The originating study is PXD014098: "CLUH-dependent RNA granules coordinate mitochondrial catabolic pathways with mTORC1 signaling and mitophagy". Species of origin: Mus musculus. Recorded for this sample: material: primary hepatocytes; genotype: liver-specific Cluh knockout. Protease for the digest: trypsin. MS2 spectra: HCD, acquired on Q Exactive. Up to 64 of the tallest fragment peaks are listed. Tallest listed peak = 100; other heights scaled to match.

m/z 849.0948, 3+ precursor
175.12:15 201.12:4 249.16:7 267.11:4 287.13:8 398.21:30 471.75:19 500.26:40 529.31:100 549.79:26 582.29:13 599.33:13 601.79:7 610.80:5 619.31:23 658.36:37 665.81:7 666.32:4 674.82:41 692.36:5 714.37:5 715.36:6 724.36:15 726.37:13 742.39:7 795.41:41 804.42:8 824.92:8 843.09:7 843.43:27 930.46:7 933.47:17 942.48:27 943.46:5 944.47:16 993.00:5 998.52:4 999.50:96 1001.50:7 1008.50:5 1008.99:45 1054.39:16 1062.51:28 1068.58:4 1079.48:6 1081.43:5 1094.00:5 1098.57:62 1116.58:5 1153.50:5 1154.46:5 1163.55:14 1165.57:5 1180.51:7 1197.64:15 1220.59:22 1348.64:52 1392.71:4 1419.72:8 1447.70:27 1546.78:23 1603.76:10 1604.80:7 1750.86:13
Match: LYERLEEETGQVVGFHQ(deam)PGSIR
Match confidence: 99%
Other possibilities: -
Calculated monoisotopic mass: 2544.2609 Da
Bonds covered: 13 of 21
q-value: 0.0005
Protein match: Dimethylglycine dehydrogenase, mitochondrial (Dmgdh, Q9DBT9)
Position in protein: 108-129
Fragment matches:
529.31	y5
999.50	y9
1098.57	y10
1348.64	b11
1008.99	b17 2+
674.82	b11 2+
795.41	y7
500.26	y9 2+
658.36	y6
398.21	y7 2+
1062.51	b8
843.43	precursor-NH3 3+
1447.70	b12
942.48	y8
549.79	y10 2+
1546.78	b13
1220.59	b10
471.75	y8 2+
933.47	b7
944.47	b16 2+
1197.64	y11
724.36	b12 2+
175.12	y1
1163.55	b9
582.29	b9 2+
599.33	y11 2+
1750.86	b15
804.42	b6
287.13	internal TGQ
1419.72	a12
665.81	b11-H2O 2+
601.79	b10-H2O 2+
843.09	precursor-H2O 3+
249.16	a2
742.39	y14 2+
715.36	b12-H2O 2+
610.80	b10 2+
201.12	internal SI
267.11	internal HQ(deam)